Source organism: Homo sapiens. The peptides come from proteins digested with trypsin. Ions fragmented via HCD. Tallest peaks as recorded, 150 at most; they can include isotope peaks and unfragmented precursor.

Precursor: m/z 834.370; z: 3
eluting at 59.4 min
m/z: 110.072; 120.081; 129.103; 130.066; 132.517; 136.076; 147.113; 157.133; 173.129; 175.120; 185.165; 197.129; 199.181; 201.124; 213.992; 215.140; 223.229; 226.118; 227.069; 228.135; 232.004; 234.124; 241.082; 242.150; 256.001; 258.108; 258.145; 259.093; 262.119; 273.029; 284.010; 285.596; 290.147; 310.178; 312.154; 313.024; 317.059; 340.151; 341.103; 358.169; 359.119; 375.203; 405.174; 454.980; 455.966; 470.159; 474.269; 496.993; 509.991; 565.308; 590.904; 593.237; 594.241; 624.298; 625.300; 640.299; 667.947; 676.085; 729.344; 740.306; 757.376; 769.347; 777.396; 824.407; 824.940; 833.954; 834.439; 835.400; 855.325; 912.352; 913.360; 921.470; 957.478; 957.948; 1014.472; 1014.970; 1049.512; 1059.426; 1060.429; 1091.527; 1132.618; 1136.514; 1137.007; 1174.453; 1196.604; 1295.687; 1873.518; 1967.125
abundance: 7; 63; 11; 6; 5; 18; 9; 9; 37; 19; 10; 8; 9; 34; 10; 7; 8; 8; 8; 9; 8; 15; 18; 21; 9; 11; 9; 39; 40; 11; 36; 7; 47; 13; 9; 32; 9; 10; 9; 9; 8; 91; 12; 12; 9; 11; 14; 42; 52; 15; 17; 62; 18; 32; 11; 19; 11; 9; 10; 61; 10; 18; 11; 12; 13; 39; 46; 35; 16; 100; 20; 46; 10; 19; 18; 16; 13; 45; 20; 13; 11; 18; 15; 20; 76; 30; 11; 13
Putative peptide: EEVGNISILQENDFGDFGMDDR at M+1
Assignment confidence: likely
Measured neutral mass: 2500.088 Da (M+1 peak)
Assigned peaks:
Imm-F	120.081
y1	175.120
b2-H2O	241.082
b2	259.093
y2	290.147
b3-H2O	340.151
internal-END	359.119
y3	405.174
y5	593.237
y5 isotope	594.241
b6-H2O	624.298
b6-H2O isotope	625.300
b7	729.344
y6	740.306
y7	855.325
y8	912.352
y8 isotope	913.360
y9	1059.426
y9 isotope	1060.429
y10	1174.453